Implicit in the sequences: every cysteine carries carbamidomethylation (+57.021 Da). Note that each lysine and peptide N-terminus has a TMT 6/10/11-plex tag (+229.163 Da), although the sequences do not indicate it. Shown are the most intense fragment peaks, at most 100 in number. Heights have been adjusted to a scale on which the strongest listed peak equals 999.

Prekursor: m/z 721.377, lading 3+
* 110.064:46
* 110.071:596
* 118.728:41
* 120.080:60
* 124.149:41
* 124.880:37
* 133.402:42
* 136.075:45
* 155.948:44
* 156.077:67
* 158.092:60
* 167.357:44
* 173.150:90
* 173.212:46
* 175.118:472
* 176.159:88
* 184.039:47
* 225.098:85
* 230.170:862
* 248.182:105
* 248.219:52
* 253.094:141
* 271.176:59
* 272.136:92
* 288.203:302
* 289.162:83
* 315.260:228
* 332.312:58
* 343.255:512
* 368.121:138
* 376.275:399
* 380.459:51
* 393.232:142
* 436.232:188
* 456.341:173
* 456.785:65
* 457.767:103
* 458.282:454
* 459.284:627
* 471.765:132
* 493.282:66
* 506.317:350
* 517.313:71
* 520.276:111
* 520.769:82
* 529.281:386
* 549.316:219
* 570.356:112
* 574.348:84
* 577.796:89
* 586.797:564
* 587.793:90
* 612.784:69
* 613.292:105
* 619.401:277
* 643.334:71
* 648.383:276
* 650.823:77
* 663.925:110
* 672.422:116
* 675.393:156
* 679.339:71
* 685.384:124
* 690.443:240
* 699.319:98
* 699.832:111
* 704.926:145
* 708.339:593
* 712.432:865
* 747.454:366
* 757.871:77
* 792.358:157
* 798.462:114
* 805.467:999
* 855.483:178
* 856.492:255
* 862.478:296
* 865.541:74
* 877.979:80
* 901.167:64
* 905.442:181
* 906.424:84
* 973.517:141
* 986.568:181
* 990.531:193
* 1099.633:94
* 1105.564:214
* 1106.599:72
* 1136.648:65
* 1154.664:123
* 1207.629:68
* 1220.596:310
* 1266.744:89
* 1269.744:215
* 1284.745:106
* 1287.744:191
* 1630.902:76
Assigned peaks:
y1 +R: 175.118
y2 +N: 289.162
y3 +F: 436.232
y4 +L: 549.316
y5 +V: 648.383
y6 +V: 747.454
y7 +D: 862.478
y8 +Q: 990.531
y9 +D: 1105.564
y10 +D: 1220.596
y11(2+) +H: 679.339
b1 +Y: 393.232
b2 +I: 506.317
b3 +L: 619.401
b4 +A: 690.443
b5 +D: 805.467
b6(2+) +H: 471.765
b7(2+) +D: 529.281
b8(2+) +D: 586.797
b9(2+) +Q: 650.823
b10(2+) +D: 708.339
b11(2+) +V: 757.871
y1-NH3: 158.092
y2-NH3: 272.136
y8-NH3: 973.517
b4-H2O: 672.422
b7-H2O(2+): 520.276
b8-H2O(2+): 577.796
b10-H2O(2+): 699.319
b10-NH3(2+): 699.832
int(DH-CO): 225.098
int(DH): 253.094
int(DHD): 368.121
Imm-H: 110.071
Imm-F: 120.080
Imm-Y: 136.075
intact tag: 230.170
Proposed peptides: {"YILADHDDQDVVLFNR": "99%"}
Modifications: only the fixed ones | Molecular formula: C94[13C]4H149N24[15N]O30 | Explained intensity: 52% | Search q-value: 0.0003 | Order not fixed by the main ion series: none

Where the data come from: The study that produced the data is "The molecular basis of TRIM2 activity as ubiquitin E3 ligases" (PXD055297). Species listed for the study: Homo sapiens and Mus musculus. The study identifies ubiquitination substrates of the E3 ligase TRIM2 with ubiquitin-specific proximity labelling and TMT proteomics in transfected HEK293-T cells, maps TMEM106B ubiquitination sites and interactors, and profiles the full proteome of wild type versus TRIM2/TRIM3 double knockout mouse stem cell-derived neurons. Sample details: method: TMT isobaric labelling, high pH reversed-phase fractionation, nanoLC-MS/MS DDA; fraction: fraction 11. Proteins were proteolysed with trypsin. Tandem mass spectra were obtained by HCD.